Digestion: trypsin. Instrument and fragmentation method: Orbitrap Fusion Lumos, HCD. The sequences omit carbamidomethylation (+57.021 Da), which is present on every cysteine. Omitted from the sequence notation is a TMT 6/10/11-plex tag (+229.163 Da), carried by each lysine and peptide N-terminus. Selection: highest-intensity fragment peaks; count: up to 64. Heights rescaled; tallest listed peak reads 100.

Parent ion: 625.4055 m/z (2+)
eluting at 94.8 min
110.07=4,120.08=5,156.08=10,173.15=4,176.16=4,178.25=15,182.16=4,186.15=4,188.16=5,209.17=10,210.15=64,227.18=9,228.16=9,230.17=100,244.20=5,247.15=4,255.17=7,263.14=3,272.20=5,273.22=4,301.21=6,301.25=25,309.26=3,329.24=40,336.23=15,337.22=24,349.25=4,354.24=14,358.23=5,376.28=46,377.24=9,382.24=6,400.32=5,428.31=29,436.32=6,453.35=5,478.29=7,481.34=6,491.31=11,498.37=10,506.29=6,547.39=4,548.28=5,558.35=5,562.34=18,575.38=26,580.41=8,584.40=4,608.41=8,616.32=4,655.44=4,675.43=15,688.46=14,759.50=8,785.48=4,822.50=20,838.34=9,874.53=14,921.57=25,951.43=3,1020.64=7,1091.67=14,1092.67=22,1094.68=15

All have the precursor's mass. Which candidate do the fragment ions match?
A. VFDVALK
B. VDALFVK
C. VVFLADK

Choose C, VVFLADK.

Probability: 99%
Ions assigned: 120.08 = imm(F), 230.17 = whole tag, 301.25 = a1, 329.24 = b1, 376.28 = y1, 400.32 = a2, 428.31 = b2, 491.31 = y2, 547.39 = a3, 562.34 = y3, 575.38 = b3, 675.43 = y4, 688.46 = b4, 759.50 = b5, 822.50 = y5, 874.53 = b6, 921.57 = y6